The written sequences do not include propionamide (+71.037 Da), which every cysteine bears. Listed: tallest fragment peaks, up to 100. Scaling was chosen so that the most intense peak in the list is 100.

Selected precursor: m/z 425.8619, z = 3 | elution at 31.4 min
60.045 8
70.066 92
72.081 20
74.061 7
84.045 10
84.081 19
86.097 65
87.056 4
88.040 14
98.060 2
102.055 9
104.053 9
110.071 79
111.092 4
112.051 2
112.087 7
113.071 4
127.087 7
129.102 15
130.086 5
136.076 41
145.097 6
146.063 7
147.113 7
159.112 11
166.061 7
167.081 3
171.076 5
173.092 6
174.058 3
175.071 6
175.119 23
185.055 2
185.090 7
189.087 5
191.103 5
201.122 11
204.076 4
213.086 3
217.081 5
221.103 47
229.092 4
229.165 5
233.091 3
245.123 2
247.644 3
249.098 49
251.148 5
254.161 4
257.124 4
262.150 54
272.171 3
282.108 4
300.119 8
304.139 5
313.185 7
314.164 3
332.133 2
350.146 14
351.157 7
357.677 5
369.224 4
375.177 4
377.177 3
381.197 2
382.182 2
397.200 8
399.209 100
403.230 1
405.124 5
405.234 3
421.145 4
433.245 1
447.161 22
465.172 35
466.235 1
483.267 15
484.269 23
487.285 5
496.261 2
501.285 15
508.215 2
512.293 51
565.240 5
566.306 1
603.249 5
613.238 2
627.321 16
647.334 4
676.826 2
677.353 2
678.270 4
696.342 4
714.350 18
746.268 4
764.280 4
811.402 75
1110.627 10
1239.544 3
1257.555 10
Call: [Gln->pyro-Glu]-QHTDPSDLHSR
Confidence: 0.99
Modified residues: cyclisation to pyroglutamate on the N-terminus
Chemical formula: C52H78N18O20
Calculated monoisotopic mass: 1274.5640 Da
Mass error: -0.1 ppm
Bonds covered: 9 of 10
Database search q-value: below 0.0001
From protein: Transcription factor AP-2-beta (TFAP2B, Q92481)
Residues: 343-353
Organism: Homo sapiens
Neutral mass: 1274.564 Da
Residues the ladder does not order: Q1-H2
Assigned peaks: [(399.209, "y(3)+"), (70.066, "imm(P)"), (110.071, "imm(H)"), (811.402, "y(7)+"), (86.097, "imm(L/I)"), (262.150, "y(2)+"), (512.293, "y(4)+"), (249.098, "b(2)+"), (221.103, "a(2)+"), (465.172, "b(4)+"), (175.119, "y(1)+"), (447.161, "b(4)-H2O+"), (714.350, "y(6)+"), (627.321, "y(5)+"), (88.040, "imm(D)"), (350.146, "b(3)+"), (84.045, "a(1)+"), (397.200, "y(7)-H2O++"), (300.119, "internal DPS"), (60.045, "imm(S)"), (74.061, "imm(T)"), (185.090, "internal PS"), (112.087, "imm(R-NH3)"), (357.677, "y(6)++"), (217.081, "internal TD"), (191.103, "y(3)-H2O++"), (189.087, "internal TD-CO"), (251.148, "internal LH"), (764.280, "b(7)+"), (746.268, "b(7)-H2O+"), (696.342, "y(6)-H2O+"), (282.108, "internal DPS-H2O"), (247.644, "y(4)-H2O++"), (233.091, "b(4)++"), (167.081, "internal PS-H2O"), (314.164, "y(5)++"), (213.086, "internal DP"), (332.133, "b(3)-H2O+"), (245.123, "y(2)-NH3+"), (382.182, "y(3)-NH3+"), (381.197, "y(3)-H2O+")]

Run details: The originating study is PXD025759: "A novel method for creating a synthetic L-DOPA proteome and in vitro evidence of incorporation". Organism: Homo sapiens. Sample details: strain: SH-SY5Y; material: cell lysate tryptic digest (pooled, untreated cells); treatment: none (unconverted control digest); dose: none. The digestion used trypsin. Spectra from Q Exactive.